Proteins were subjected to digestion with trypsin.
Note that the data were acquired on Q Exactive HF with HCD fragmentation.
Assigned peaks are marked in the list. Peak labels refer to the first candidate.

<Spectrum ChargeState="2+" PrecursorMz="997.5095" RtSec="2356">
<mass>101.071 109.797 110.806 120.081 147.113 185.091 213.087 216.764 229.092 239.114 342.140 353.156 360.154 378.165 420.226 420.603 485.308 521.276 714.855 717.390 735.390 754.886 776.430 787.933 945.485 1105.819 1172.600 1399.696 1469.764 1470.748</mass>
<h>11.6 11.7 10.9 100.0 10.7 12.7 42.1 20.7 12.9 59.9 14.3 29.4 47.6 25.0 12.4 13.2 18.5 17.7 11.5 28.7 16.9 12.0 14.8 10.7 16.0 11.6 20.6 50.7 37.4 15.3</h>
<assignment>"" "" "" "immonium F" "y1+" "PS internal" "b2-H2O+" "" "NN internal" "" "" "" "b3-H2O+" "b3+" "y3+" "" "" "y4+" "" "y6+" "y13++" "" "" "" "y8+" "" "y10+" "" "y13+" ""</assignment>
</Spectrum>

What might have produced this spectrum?
ETFFPSINLNNPVTC(+57.02)LK [99%]

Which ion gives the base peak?
m/z 120.081 represents immonium F, namely the immonium ion of phenylalanine.

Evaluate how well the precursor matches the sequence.
The calculated m/z is 997.5062, so the error is +3.3 ppm.

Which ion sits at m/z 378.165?
The peak at m/z 378.165 is the ion b3+, which here means the first 3 residues (ETF), charge 1+.

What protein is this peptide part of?
Protein transport protein SEC31 (H312_02956, A0A059EXL3), residues 119 to 135.